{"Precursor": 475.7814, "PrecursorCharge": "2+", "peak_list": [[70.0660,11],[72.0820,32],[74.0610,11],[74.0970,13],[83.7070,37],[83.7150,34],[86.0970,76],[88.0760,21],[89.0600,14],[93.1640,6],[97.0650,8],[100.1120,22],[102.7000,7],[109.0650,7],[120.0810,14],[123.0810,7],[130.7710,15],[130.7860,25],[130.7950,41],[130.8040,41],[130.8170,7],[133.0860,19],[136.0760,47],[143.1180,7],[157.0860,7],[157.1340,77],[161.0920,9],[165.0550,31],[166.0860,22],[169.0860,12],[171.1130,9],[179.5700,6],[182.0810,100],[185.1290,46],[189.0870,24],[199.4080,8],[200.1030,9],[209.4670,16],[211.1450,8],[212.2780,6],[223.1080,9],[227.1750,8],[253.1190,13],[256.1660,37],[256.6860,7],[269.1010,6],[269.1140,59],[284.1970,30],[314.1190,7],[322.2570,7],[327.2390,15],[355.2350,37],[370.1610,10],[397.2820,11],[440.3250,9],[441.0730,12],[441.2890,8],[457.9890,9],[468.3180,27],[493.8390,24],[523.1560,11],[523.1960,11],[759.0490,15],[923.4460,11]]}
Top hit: ALAVIITSY
Conf.: 99%
Mods: none
Theoretical neutral mass: 949.5484 Da
Mass error: -0.2 ppm
Explained intensity: 52%
Backbone bonds with an ion: 7 of 8
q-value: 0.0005
Precursor neutral mass: 949.548 Da
Order not fixed by the main ion series: A1-L2
Assigned peaks: 72.0820 (imm. V) | 74.0610 (imm. T) | 86.0970 (imm. L/I) | 136.0760 (imm. Y) | 143.1180 (int(AV-CO)) | 157.1340 (a_2) | 161.0920 (int(TS-CO)) | 171.1130 (int(AV)) | 182.0810 (y_1) | 185.1290 (b_2) | 189.0870 (int(TS)) | 227.1750 (int(II)) | 256.1660 (b_3) | 269.1140 (y_2) | 284.1970 (int(LAV)) | 327.2390 (a_4) | 355.2350 (b_4) | 370.1610 (y_3) | 397.2820 (int(LAVI)) | 440.3250 (a_5) | 468.3180 (b_5)

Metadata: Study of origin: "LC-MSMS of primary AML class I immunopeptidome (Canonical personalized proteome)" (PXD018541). Source species: Homo sapiens. Experimental condition: material: leukemic blasts; clinical group: acute myeloid leukemia; extract: MHC class I peptides. The analysis was done without digesting the sample with a protease. MS/MS acquired on Q Exactive HF.